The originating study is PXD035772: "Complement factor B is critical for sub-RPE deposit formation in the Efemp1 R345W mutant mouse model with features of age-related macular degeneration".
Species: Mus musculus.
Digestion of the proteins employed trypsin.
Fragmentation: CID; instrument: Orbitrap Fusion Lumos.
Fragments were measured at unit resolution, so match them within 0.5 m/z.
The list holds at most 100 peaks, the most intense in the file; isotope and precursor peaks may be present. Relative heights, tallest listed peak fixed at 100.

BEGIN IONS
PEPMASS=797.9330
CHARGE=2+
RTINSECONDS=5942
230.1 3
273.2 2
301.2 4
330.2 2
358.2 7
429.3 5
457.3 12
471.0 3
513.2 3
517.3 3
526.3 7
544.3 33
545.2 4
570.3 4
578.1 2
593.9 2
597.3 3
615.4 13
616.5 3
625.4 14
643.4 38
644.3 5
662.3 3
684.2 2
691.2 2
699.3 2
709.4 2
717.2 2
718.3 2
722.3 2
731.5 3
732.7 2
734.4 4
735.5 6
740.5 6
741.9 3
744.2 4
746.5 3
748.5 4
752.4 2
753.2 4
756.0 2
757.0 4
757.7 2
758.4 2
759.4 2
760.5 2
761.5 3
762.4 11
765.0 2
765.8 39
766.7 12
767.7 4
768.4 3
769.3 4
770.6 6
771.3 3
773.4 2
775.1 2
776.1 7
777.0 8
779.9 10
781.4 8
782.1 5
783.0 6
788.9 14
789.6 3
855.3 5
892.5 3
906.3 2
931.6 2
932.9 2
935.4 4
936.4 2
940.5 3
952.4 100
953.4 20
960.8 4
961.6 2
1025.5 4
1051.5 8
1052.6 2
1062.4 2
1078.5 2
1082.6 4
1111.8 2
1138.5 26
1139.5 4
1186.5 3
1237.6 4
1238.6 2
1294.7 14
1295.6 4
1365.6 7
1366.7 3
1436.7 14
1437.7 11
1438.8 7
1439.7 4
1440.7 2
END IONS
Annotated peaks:
mz,ion
513.2,y5
570.3,y6
952.4,y10
1051.5,y11
1138.5,y12
1237.6,y13
1294.7,y14
301.2,b1
358.2,b2
457.3,b3
544.3,b4
643.4,b5
740.5,b6
1025.5,b9
1082.6,b10
781.4,y8-NH3
935.4,y10-NH3
625.4,b5-H2O
273.2,a1
330.2,a2
429.3,a3
615.4,a5
788.9,parent-H2O++
545.2,b4 M+1
644.3,b5 M+1
936.4,y10-NH3 M+1
953.4,y10 M+1
1052.6,y11 M+1
1139.5,y12 M+1
1238.6,y13 M+1
ID: [TMT6plex]-AGVSVPGPMGPSGPR, near certain, 99%
Modified residues: a TMT 6/10/11-plex tag on the N-terminus; Formula: C66[13C]4H116N19[15N]O20S; Observed mass: 1593.851 Da